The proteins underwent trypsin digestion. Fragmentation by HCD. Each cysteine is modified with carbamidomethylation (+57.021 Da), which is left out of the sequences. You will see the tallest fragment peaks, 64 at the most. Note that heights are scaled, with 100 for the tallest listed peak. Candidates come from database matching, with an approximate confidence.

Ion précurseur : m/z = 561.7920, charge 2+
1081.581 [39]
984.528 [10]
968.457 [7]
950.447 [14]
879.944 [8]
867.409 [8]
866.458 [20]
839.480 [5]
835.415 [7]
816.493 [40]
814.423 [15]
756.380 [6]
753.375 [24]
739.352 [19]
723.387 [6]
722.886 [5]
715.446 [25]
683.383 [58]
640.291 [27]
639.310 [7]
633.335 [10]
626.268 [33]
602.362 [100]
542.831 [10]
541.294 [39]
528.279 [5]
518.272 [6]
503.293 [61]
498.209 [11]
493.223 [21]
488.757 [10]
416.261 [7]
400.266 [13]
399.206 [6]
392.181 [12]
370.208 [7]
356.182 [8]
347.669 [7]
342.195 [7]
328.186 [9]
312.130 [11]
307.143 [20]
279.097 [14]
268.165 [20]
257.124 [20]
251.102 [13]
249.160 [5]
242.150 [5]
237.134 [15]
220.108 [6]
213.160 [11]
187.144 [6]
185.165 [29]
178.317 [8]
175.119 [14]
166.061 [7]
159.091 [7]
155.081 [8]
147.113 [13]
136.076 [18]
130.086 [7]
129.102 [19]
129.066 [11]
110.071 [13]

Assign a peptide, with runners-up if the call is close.
  GAQLLFWCK | 0.99

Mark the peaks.
129.066 is b2, 129.102 is y1-H2O, 130.086 is y1-NH3, 147.113 is y1, 159.091 is imm(W), 257.124 is b3, 307.143 is y2, 370.208 is b4, 493.223 is y3, 640.291 is y4, 753.375 is y5, 866.458 is y6
Probable co-eluting peptide: SSHWQLQTIVSQLR, 3+, precursor 561.64. Ions: 175.119 is y1, 312.130 is b3, 416.261 is y3, 498.209 is b4, 503.293 is y4, 602.362 is y5, 626.268 is b5, 715.446 is y6, 739.352 is b6, 816.493 is y7, 867.409 is b7, 968.457 is b8